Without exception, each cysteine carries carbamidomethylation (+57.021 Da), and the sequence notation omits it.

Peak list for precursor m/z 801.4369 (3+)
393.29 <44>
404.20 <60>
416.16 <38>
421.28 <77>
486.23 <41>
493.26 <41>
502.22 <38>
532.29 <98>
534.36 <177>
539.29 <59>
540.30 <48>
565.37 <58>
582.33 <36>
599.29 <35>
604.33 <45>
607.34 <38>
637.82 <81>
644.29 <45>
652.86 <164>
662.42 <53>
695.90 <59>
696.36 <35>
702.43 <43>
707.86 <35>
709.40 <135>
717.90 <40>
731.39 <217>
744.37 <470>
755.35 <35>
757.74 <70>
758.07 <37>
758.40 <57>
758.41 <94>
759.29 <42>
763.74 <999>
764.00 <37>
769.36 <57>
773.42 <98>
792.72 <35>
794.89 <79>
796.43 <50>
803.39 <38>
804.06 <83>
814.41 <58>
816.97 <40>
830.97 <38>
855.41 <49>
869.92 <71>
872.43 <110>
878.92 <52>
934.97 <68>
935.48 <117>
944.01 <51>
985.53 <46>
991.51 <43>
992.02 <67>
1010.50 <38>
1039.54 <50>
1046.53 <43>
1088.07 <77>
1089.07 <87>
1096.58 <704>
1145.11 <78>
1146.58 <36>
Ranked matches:
1. IPPILIQHYDLNIQPDKCPK - confident, 98%
PTMs: only the fixed ones
Elemental formula: C110H176N28O30S
Error: +2.5 ppm
Matched intensity: 66%
Bonds covered: 9 of 19
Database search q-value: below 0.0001
Neutral mass: 2401.289 Da
Peak annotations: 404.20 (y3), 532.29 (y4), 744.37 (y6), 872.43 (y7), 985.53 (y8), 493.26 (y8++), 934.97 (y15++), 991.51 (y16++), 1096.58 (y18++), 731.39 (y18+++), 1145.11 (y19++), 763.74 (y19+++), 421.28 (b4), 534.36 (b5), 709.40 (b12++), 855.41 (y7-NH3), 869.92 (y14-NH3++), 1039.54 (y17-NH3++), 1088.07 (y18-NH3++), 393.29 (a4), 416.16 (internal HYD), 565.37 (internal PILIQ), 662.42 (internal PPILIQ), 702.43 (internal PILIQH), 935.48 (y15++ M+1), 992.02 (y16++ M+1)

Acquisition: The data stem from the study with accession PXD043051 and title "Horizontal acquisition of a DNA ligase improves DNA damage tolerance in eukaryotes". Biological source: Adineta vaga. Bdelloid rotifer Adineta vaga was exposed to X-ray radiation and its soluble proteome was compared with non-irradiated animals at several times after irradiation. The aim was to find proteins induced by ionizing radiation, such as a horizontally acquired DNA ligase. Conditions of this sample: material: whole animal soluble protein extract. The digesting enzyme was trypsin. Analysis was carried out on timsTOF Pro.